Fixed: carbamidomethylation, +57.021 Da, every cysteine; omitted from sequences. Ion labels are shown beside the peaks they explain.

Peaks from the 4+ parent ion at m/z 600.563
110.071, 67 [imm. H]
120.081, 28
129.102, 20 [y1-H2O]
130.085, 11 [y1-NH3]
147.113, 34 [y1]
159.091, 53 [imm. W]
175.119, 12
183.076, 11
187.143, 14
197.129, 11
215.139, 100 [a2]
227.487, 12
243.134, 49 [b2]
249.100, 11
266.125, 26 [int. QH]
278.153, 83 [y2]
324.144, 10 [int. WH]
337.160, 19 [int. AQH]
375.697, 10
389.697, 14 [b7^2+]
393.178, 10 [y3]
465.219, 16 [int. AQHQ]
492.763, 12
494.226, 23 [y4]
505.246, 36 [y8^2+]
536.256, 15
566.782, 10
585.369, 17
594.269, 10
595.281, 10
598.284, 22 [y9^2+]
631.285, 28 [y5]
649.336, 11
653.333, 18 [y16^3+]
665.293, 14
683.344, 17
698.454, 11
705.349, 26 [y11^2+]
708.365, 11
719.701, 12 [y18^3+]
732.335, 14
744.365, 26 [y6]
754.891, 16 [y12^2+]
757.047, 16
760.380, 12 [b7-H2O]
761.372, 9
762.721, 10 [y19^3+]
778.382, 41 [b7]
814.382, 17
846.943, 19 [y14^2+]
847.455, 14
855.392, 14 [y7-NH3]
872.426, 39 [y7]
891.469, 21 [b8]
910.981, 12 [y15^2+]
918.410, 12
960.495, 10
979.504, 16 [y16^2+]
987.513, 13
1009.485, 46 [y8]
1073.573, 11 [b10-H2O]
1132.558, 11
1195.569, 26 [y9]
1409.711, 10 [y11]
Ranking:
1. LEAQHQALVTLWHQLHTDMK 99%
Modifications: none
Elemental formula: C107H167N31O30S
Calculated mass: 2398.2216 Da
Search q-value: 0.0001
Stretches of unproven order: A3-Q4, T10-L11

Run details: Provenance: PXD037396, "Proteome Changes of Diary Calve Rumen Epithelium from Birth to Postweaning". Sample species: Bos taurus. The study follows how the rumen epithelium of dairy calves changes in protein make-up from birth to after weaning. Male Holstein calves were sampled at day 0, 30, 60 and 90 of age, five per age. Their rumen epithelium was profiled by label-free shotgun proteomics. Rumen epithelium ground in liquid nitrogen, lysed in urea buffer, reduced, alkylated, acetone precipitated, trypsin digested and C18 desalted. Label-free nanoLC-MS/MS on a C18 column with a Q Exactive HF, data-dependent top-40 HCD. Conditions of this sample: strain: Holstein; material: rumen epithelium. Enzyme used for proteolysis: trypsin. The peptide ions were fragmented by HCD; the mass spectrometer was Q Exactive HF.